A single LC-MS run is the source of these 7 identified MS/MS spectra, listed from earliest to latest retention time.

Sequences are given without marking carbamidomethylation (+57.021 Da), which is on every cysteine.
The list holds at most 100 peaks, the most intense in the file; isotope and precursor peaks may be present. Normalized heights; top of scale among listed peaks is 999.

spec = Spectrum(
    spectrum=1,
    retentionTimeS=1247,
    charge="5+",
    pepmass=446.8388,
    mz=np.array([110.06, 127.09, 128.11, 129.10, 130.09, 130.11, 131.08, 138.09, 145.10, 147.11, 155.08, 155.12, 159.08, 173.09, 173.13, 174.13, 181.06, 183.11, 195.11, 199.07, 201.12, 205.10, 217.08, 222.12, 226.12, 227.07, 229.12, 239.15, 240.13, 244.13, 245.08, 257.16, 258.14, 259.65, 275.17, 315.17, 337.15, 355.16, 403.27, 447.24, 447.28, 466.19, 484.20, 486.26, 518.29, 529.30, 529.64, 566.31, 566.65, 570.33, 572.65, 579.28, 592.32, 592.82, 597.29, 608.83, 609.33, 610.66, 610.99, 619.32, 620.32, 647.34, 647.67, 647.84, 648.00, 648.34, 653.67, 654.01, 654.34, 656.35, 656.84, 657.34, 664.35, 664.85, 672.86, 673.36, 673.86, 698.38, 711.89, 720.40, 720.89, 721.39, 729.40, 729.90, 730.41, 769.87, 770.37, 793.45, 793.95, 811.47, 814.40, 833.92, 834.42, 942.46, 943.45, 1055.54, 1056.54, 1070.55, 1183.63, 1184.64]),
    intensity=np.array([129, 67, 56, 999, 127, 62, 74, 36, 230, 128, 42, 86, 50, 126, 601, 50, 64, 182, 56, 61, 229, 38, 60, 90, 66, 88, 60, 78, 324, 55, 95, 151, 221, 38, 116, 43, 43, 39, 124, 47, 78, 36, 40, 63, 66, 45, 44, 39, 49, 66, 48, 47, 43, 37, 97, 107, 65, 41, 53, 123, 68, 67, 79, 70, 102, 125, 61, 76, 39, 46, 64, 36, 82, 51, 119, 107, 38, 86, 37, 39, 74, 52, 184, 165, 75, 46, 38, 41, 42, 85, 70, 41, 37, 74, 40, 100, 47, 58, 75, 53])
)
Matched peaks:
258.14: b2
486.26: b4
610.66: b16+++
240.13: b2-H2O
597.29: b5-H2O
610.99: b16+++ isotope
Sequences that fit:
1. KELDESVLGQTGPYRRPER (90%)
Calculated mass: 2229.1502 Da
Precursor mass error: +3.3 ppm
Bonds covered: 3 of 18
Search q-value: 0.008

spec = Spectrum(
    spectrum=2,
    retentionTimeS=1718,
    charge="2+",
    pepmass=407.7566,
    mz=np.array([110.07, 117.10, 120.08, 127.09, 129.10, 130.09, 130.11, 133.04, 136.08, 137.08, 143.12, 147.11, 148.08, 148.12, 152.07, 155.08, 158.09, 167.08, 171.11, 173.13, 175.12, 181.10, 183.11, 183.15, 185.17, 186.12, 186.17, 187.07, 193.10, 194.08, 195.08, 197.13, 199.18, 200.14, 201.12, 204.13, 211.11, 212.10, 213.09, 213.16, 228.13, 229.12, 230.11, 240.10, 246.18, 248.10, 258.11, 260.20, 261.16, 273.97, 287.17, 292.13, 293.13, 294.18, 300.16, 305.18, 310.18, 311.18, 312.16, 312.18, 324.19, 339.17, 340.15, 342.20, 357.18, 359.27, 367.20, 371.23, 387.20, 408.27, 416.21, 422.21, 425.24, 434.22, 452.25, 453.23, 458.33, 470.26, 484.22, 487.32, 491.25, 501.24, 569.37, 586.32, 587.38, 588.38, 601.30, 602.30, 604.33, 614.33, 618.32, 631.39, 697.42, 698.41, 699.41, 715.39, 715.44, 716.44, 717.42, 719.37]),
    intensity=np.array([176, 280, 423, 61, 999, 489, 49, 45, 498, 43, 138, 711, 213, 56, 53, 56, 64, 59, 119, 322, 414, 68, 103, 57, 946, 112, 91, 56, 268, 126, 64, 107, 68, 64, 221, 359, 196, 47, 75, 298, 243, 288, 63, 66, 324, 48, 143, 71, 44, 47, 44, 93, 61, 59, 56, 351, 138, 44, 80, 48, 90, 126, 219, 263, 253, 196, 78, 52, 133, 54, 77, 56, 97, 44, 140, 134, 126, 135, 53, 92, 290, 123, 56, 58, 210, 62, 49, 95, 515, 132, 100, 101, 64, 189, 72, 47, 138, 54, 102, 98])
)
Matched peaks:
147.11: y1
246.18: y2
359.27: y3
458.33: y4
587.38: y5
715.44: y6
228.13: b2
357.18: b3
129.10: y1-H2O
130.09: y1-NH3
569.37: y5-H2O
697.42: y6-H2O
698.41: y6-NH3
211.11: b2-NH3
339.17: b3-H2O
340.15: b3-NH3
200.14: a2
324.19: int EVL-H2O
342.20: int EVL
470.26: int QEVL
130.11: y1-H2O isotope
148.12: y1 isotope
588.38: y5 isotope
699.41: y6-NH3 isotope
716.44: y6 isotope
Sequences that fit:
1. VQEVLVK (99%)
Calculated mass: 813.4960 Da
Precursor mass error: +3.2 ppm
Bonds covered: 6 of 6
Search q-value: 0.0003
Likely interfering peptide: VLLGETGK, charge 2, m/z 408.75; its peaks: y2 204.13, b2 213.16, y3 305.18, y4 434.22, y5 491.25, y6 604.33, y7 717.42

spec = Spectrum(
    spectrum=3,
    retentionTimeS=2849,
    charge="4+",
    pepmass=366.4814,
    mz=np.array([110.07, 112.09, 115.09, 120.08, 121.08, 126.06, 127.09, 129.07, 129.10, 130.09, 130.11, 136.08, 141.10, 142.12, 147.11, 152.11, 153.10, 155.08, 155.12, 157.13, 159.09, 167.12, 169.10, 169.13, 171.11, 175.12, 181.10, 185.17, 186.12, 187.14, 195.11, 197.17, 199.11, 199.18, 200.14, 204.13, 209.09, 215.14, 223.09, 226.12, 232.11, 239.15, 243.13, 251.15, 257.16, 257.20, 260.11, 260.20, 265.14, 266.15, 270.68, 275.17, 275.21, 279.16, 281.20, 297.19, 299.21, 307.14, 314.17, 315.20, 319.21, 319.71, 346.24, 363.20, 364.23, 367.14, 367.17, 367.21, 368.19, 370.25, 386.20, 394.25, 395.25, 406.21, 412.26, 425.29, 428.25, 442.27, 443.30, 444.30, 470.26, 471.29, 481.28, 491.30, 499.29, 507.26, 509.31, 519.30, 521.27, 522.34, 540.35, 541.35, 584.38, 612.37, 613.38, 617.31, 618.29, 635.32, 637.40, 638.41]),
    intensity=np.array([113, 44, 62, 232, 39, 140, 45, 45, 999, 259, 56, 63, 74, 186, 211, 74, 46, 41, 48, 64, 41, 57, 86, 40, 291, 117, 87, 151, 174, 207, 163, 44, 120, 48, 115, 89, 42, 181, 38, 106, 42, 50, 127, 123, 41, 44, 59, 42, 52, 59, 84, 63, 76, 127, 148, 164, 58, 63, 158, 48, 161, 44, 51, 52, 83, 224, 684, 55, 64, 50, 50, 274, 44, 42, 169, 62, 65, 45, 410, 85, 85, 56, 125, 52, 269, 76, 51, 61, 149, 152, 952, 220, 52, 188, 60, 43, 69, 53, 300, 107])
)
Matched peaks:
147.11: y1
275.21: y2
346.24: y3
443.30: y4
540.35: y5
270.68: y5++
637.40: y6
319.21: y6++
186.12: b2
299.21: b3
428.25: b4
499.29: b5
612.37: b6
129.10: y1-H2O
130.09: y1-NH3
257.20: y2-H2O
425.29: y4-H2O
169.10: b2-NH3
281.20: b3-H2O
141.10: b3-H2O++
481.28: b5-H2O
471.29: a5
584.38: a6
266.15: int PPA
297.19: int PAK
314.17: int LEA
363.20: int PPPA
394.25: int PPAK
442.27: int KLEA
491.30: int PPPAK
130.11: y1-H2O isotope
319.71: y6++ isotope
395.25: int PPAK isotope
444.30: y4 isotope
541.35: y5 isotope
613.38: b6 isotope
638.41: y6 isotope
Sequences that fit:
1. GKLEAIITPPPAKK (99%)
Calculated mass: 1461.8919 Da
Precursor mass error: +3.1 ppm
Bonds covered: 11 of 13
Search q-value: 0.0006

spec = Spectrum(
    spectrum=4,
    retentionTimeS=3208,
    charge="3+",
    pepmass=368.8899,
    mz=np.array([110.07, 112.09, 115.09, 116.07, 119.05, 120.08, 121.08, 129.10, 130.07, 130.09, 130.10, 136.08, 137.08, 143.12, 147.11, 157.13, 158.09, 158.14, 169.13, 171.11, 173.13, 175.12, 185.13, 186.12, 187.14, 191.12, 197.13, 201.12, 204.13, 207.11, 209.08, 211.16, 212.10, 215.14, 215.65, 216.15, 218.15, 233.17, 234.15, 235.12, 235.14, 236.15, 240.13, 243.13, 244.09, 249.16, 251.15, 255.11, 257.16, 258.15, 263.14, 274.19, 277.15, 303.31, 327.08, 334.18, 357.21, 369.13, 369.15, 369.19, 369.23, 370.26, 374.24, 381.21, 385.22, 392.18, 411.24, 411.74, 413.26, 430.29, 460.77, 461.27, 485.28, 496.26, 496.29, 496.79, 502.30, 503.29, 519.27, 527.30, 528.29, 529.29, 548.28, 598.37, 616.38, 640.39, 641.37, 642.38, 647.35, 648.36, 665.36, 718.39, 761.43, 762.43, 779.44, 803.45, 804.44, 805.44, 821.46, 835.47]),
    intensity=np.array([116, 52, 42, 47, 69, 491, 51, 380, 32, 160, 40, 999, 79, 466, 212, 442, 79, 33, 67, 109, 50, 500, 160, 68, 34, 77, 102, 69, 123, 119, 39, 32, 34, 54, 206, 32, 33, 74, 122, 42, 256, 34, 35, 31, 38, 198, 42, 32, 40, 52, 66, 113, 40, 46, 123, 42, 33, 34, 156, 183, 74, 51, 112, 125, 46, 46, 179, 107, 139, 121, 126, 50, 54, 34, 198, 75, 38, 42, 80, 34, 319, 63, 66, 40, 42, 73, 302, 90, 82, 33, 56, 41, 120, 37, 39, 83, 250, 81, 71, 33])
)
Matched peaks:
175.12: y1
274.19: y2
430.29: y3
215.65: y3++
821.46: y6
411.24: y6++
460.77: y7++
496.29: y8++
185.13: b2
158.09: y1-NH3
257.16: y2-NH3
413.26: y3-NH3
527.30: y4-H2O
528.29: y4-NH3
640.39: y5-H2O
641.37: y5-NH3
803.45: y6-H2O
804.44: y6-NH3
157.13: a2
143.12: int AV-CO
171.11: int AV
235.14: int VY-CO
249.16: int YI-CO
263.14: int VY
277.15: int YI
334.18: int AVY
385.22: int IDR
392.18: int YID
548.28: int YIDR
112.09: immonium R-NH3
136.08: immonium Y
137.08: immonium Y isotope
158.14: a2 isotope
216.15: y3++ isotope
236.15: int VY-CO isotope
411.74: y6++ isotope
461.27: y7++ isotope
496.79: y8++ isotope
529.29: y4-NH3 isotope
642.38: y5-NH3 isotope
805.44: y6-NH3 isotope
Sequences that fit:
1. LAVYIDRVR (99%)
Calculated mass: 1103.6451 Da
Precursor mass error: +2.5 ppm
Bonds covered: 6 of 8
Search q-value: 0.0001

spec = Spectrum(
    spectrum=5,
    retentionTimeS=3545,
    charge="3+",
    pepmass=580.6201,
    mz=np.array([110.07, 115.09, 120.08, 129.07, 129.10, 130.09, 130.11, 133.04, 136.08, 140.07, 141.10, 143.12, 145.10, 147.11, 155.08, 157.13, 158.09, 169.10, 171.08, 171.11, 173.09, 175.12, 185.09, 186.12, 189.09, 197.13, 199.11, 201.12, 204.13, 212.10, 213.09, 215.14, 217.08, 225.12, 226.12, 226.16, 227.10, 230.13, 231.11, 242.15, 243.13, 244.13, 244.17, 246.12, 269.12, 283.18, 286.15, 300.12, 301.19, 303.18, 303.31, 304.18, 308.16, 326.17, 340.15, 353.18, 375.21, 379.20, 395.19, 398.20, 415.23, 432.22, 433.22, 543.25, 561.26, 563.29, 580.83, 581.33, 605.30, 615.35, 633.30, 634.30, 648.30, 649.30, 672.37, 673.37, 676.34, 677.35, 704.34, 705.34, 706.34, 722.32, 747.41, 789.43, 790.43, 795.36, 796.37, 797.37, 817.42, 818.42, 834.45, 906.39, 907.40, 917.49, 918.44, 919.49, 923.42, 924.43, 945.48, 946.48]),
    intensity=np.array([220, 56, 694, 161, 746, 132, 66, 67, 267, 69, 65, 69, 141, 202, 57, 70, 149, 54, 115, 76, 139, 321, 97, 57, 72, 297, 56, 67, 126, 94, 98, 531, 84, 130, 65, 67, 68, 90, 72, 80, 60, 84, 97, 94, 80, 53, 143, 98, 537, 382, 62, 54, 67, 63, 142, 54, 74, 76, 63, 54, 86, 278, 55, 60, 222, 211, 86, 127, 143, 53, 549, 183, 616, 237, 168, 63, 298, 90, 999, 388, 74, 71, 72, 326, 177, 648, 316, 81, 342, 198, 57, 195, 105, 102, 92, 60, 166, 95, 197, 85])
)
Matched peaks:
175.12: y1
303.18: y2
432.22: y3
561.26: y4
648.30: y5
795.36: y6
923.42: y7
375.21: b3
633.30: b5
704.34: b6
817.42: b7
945.48: b8
158.09: y1-NH3
286.15: y2-NH3
543.25: y4-H2O
906.39: y7-NH3
605.30: a5
676.34: a6
789.43: a7
917.49: a8
189.09: int SE-CO
217.08: int SE
242.15: int IQ
433.22: int FRE
120.08: immonium F
304.18: y2 isotope
634.30: b5 isotope
649.30: y5 isotope
677.35: a6 isotope
705.34: b6 isotope
706.34: b6 2nd isotope
790.43: a7 isotope
796.37: y6 isotope
797.37: y6 2nd isotope
818.42: b7 isotope
907.40: y7-NH3 isotope
924.43: y7 isotope
946.48: b8 isotope
Sequences that fit:
1. AFREEAIQFSEEQR (99%)
Calculated mass: 1738.8275 Da
Precursor mass error: +6.3 ppm
Bonds covered: 10 of 13
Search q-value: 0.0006

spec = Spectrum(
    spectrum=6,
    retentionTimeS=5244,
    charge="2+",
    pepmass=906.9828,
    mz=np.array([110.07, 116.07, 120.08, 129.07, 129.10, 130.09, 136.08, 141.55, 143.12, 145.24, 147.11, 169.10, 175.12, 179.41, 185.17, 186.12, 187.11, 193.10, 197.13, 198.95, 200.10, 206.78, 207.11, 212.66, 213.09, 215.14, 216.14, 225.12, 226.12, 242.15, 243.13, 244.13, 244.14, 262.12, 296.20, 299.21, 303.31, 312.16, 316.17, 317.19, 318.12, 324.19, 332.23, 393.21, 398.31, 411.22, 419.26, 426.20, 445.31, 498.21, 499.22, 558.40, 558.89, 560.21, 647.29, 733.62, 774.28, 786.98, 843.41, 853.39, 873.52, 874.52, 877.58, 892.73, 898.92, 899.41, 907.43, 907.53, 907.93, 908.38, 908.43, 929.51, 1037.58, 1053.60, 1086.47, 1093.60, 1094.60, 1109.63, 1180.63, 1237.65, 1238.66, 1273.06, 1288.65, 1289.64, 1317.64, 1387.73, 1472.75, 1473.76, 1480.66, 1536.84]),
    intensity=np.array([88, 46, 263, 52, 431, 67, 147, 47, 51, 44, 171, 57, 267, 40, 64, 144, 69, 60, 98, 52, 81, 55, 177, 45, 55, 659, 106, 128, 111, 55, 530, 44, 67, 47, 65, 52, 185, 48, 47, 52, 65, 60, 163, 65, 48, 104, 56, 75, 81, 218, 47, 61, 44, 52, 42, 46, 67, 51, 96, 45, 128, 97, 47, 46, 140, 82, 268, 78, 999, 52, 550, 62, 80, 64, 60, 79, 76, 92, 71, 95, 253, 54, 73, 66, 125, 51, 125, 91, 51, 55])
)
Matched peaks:
147.11: y1
332.23: y3
445.31: y4
558.40: y5
873.52: y9
1093.60: y11
1180.63: y12
1237.65: y13
243.13: b2
129.10: y1-H2O
130.09: y1-NH3
225.12: b2-H2O
324.19: b3-H2O
411.22: b4-H2O
215.14: a2
299.21: int LGK
120.08: immonium F
136.08: immonium Y
216.14: a2 isotope
244.14: b2 isotope
874.52: y9 isotope
1094.60: y11 isotope
Sequences that fit:
1. EIVSFGSGYGGNSLLGKK (99%)
Calculated mass: 1811.9418 Da
Precursor mass error: +5.1 ppm
Bonds covered: 9 of 17
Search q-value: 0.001

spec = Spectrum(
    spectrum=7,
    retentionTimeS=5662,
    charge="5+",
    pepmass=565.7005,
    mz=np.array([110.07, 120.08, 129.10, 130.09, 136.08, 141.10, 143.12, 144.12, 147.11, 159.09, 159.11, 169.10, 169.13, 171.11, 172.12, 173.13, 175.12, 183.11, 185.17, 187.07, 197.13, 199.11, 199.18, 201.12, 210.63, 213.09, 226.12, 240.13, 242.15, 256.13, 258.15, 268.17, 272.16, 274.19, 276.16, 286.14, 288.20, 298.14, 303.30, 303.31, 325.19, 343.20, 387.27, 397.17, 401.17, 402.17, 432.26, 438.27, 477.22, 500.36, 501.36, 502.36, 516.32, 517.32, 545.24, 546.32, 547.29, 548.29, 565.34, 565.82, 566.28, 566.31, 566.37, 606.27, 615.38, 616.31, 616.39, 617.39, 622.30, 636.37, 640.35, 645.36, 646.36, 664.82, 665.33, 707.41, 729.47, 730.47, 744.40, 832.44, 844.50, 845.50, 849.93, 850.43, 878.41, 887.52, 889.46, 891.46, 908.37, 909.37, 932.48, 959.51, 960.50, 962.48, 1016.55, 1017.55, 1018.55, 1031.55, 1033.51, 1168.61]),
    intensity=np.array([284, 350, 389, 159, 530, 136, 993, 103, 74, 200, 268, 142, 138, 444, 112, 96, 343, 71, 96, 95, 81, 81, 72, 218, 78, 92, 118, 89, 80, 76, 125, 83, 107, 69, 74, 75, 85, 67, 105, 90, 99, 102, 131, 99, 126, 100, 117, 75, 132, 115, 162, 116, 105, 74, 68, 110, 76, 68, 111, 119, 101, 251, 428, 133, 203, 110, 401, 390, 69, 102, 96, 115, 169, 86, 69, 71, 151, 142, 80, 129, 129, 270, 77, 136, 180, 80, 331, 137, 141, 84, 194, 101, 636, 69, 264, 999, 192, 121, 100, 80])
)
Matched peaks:
147.11: y1
276.16: y2
432.26: y3
547.29: y4
932.48: y8
1031.55: y9
1168.61: y10
664.82: y11++
849.93: y15++
171.11: b2
242.15: b3
343.20: b4
129.10: y1-H2O
130.09: y1-NH3
258.15: y2-H2O
325.19: b4-H2O
438.27: b5-H2O
143.12: a2
272.16: int VAT
397.17: int VCH
110.07: immonium H
144.12: a2 isotope
172.12: b2 isotope
665.33: y11++ isotope
850.43: y15++ isotope
Sequences that fit:
1. AVATLQGEGLSVTGIVCHVGKAEDREK (99%)
Calculated mass: 2823.4549 Da
Precursor mass error: +4.0 ppm
Bonds covered: 12 of 26
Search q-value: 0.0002
Likely interfering peptide: LGDDIDLIVR, charge 2, m/z 564.82; its peaks: y1 175.12, y2 274.19, b3 286.14, y3 387.27, b4 401.17, y4 500.36, y5 615.38

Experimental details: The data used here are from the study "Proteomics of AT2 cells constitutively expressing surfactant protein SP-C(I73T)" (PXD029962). Sample origin: Mus musculus. Proteomic comparison of isolated lung alveolar type 2 cells from postnatal day 21 mice. Mice carry the surfactant protein C I73T knock-in mutation, with or without AT2-specific Emc3 deletion, and are compared with controls. The aim is to see how Emc3 loss changes the proteome altered by the mutation. Conditions of this sample: strain: C57BL/6J; material: isolated lung alveolar type 2 cells; genotype: Sftpc I73T knock-in with Emc3 deletion in AT2 cells (I73T/CreERT;Emc3 flox/flox). The protein sample was treated with trypsin for digestion. MS instrument: Q Exactive HF | fragmentation: HCD.